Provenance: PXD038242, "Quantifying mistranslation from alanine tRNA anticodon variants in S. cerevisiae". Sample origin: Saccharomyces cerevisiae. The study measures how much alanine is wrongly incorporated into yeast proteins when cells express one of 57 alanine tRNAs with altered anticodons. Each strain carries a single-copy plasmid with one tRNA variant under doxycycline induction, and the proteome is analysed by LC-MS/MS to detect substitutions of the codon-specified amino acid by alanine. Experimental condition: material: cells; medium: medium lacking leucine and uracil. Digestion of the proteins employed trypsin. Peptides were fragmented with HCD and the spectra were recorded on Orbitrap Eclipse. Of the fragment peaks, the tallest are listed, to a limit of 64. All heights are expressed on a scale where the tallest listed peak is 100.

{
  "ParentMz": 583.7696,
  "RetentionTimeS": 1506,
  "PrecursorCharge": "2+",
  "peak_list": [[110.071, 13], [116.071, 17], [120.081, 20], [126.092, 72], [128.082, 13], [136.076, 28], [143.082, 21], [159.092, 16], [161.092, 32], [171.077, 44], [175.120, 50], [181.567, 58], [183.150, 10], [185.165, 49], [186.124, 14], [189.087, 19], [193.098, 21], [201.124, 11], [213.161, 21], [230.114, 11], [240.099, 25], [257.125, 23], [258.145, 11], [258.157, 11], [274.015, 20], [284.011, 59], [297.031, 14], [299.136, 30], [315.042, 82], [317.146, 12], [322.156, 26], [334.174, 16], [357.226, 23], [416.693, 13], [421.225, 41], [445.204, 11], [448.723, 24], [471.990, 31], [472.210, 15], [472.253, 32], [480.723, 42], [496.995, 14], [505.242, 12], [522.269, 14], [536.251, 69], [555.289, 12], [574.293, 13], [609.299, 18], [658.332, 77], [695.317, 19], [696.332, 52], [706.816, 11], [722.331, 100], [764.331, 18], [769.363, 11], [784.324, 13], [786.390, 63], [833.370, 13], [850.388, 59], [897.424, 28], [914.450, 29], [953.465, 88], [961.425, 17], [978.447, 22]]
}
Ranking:
* STQQWDVM(+15.99)R: almost certain, 99%
Calculated mass: 1165.5186 Da | Mass error: +5.2 ppm | Share of listed intensity explained: 45% | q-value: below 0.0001
Peak assignments:
y1+ 175.120
y2+ 322.156
y3+ 421.225
y4+ 536.251
y5+ 722.331
y6+ 850.388
y7+ 978.447
b2+ 189.087
b3+ 317.146
b4+ 445.204
y2-CH4SO+ 258.157
y3-CH4SO+ 357.226
y4-CH4SO+ 472.253
y5-CH4SO+ 658.332
y6-CH4SO+ 786.390
y6-NH3+ 833.370
y6-H2O++ 416.693
y7-CH4SO+ 914.450
y7-NH3+ 961.425
y7-H2O++ 480.723
b2-H2O+ 171.077
b3-H2O+ 299.136
a2+ 161.092
W immonium 159.092